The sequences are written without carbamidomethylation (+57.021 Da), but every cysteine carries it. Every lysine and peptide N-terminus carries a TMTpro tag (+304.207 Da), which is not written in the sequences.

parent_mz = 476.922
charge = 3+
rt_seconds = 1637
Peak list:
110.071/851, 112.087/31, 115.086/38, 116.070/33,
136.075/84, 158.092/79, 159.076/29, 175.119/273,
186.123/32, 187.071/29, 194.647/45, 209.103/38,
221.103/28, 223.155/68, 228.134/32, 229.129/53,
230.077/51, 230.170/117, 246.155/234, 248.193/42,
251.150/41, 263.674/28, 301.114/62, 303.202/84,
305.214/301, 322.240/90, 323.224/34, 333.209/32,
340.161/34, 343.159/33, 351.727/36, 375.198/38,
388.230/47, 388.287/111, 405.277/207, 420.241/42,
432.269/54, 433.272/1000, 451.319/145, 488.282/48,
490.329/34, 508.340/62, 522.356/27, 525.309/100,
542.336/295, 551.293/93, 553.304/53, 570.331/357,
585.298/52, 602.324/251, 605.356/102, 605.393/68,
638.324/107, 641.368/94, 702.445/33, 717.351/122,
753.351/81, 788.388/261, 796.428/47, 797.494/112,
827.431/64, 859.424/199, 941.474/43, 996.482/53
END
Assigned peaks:
Imm-H: 110.071
Imm-R-NH3: 112.087
y1-NH3: 158.092
int(AD-CO): 159.076
y1: 175.119
int(AD): 187.071
int(HA): 209.103
int(NL): 228.134
y2-NH3: 229.129
int(DN): 230.077
y2: 246.155
int(ADN): 301.114
cleaved tag: 305.214
int(DNL): 343.159
y3: 375.198
a1: 405.277
b1: 433.272
y4: 488.282
a2: 542.336
b2-NH3: 553.304
b2: 570.331
y5-NH3: 585.298
y5: 602.324
b3: 641.368
y6: 717.351
y7: 788.388
b5: 827.431
y8: 859.424
b6: 941.474
y9: 996.482
Candidates:
- QHAADNLEAR - 99%
Modifications: only the fixed ones
Molecular formula: C53[13C]7H98N18[15N]2O20
Monoisotopic mass: 1427.7442 Da
Matched intensity: 71%
Cleavages seen: 9 of 9
Precursor neutral mass: 1427.744 Da
Residues whose order the peaks leave open: none

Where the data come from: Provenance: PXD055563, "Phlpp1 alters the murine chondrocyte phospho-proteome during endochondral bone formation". The biological source of the sample is Mus musculus. Sample conditions: material: chondrocytes; extract: total protein (unenriched); fraction: 12. Digest: trypsin. Spectrometer: Orbitrap Fusion Lumos.